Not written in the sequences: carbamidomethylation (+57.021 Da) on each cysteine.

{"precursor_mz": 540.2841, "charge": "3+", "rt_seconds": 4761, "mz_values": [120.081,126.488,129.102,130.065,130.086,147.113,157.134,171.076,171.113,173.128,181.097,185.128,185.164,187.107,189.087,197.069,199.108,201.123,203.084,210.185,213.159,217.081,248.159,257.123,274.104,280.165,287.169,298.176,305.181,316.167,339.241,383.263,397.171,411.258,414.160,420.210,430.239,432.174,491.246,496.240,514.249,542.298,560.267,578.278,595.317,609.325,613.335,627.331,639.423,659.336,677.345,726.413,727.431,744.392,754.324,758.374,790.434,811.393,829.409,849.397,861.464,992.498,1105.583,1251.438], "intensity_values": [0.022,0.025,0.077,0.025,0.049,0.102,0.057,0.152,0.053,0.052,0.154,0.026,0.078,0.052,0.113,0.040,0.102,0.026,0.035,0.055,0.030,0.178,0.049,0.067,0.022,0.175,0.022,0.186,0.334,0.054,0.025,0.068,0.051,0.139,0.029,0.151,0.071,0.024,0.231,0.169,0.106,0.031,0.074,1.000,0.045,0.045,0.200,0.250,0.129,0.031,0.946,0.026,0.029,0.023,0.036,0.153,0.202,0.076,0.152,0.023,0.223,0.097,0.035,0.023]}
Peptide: TDPTVIMAIVSADGTK
Reliability: firm, 99%
Close rivals: none found
Modified residues: none; Theoretical neutral mass: 1617.8284 Da; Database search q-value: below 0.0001; Organism: Sordaria macrospora; Measured neutral mass: 1617.830 Da; Residues whose order the peaks leave open: T1-D2, P3-V5
Identified fragments:
129.102,y1-H2O
130.086,y1-NH3
147.113,y1
157.134,internal AI-CO
171.113,internal PT-CO
173.128,internal TV-CO
181.097,internal PT-H2O
185.128,internal AI
185.164,internal VI-CO
187.107,internal VS
189.087,a2
199.108,internal PT
201.123,internal TV
203.084,internal MA
213.159,internal VI
217.081,b2
248.159,y2
274.104,internal SAD
280.165,internal PTV-H2O
287.169,y3-H2O
298.176,internal PTV
305.181,y3
316.167,internal IMA
397.171,b4-H2O
411.258,internal PTVI
420.210,y4
491.246,y5
496.240,b5-H2O
514.249,b5
542.298,internal PTVIM
560.267,y6-H2O
578.278,y6
609.325,b6-H2O
613.335,internal PTVIMA
627.331,b6
659.336,y7-H2O
677.345,y7
758.374,b7
790.434,y8
811.393,b8-H2O
829.409,b8
861.464,y9
992.498,y10
1105.583,y11

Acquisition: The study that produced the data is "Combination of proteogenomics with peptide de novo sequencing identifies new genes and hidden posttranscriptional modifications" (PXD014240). organism=Sordaria macrospora. Recorded for this sample: strain: R19027 (wild type); genotype: wild type; genome: PRJNA391581; material: mycelium; time: 7 days; medium: BMM liquid medium; method: trypsin digestion, pH 8. Cleavage enzyme: trypsin.